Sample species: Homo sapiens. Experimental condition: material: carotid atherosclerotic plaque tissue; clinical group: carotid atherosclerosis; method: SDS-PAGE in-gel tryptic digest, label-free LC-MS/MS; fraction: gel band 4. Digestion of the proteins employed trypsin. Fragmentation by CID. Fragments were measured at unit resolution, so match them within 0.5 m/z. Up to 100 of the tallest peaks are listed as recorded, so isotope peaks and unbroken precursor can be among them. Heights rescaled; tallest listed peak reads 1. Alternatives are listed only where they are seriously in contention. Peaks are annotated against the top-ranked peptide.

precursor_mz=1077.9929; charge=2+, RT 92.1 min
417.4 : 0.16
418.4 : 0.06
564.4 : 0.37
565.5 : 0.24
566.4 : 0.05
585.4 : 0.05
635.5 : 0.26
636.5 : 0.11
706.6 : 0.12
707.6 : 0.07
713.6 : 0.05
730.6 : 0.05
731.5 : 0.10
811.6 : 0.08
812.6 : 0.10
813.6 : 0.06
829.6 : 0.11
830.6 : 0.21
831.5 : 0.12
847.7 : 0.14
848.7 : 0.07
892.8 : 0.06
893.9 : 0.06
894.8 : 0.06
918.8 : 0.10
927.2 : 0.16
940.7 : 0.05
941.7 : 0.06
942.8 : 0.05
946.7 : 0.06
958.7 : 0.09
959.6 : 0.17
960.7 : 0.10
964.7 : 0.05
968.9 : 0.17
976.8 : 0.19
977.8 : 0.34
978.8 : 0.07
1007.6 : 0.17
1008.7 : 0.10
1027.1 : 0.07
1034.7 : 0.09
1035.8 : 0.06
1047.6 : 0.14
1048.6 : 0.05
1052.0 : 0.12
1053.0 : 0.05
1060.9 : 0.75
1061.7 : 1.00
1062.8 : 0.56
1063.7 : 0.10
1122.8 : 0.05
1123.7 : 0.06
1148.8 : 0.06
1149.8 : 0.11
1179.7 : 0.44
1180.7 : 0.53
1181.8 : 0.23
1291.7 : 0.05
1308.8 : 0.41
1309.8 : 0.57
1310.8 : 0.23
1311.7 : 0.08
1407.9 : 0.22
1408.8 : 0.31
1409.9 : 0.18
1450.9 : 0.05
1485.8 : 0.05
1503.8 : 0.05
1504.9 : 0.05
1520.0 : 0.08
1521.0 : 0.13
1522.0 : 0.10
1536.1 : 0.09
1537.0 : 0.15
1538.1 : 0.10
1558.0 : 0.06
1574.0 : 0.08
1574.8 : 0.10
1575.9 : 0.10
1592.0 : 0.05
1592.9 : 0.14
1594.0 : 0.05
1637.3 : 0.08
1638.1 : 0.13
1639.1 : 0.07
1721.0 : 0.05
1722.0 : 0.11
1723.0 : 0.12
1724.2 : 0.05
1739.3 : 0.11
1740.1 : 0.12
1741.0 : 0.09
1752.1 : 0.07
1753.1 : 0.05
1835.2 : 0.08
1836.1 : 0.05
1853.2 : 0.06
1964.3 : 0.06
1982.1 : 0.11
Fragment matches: {"417.4": "y3", "564.4": "y4", "635.5": "y5", "706.6": "y6", "892.8": "y7", "1007.6": "y8", "1122.8": "y9", "1179.7": "y10", "1308.8": "y11", "1407.9": "y12", "847.7": "b8", "1148.8": "b11", "1291.7": "y11-NH3", "730.6": "b7-H2O", "731.5": "b7-NH3", "829.6": "b8-H2O", "830.6": "b8-NH3", "958.7": "b9-H2O", "959.6": "b9-NH3", "1503.8": "b14-NH3", "1574.0": "b15-H2O", "1574.8": "b15-NH3", "1721.0": "b16-H2O", "1722.0": "b16-NH3", "418.4": "y3 13C", "636.5": "y5 13C", "831.5": "b8-NH3 13C", "848.7": "b8 13C", "960.7": "b9-NH3 13C", "1008.7": "y8 13C", "1504.9": "b14-NH3 13C", "1575.9": "b15-NH3 13C", "1723.0": "b16-NH3 13C"}
Likeliest peptide: TTTTNTQVEGDDE[Carbamidomethyl]AAFLER
Assignment confidence: more likely than not, 65%
Competing matches: TTTTNTQVEGDD[Carbamidomethyl]EAAFLER [less likely, 20%]
The site of the modification is ambiguous.
Organism: Homo sapiens
Measured neutral mass: 2153.971 Da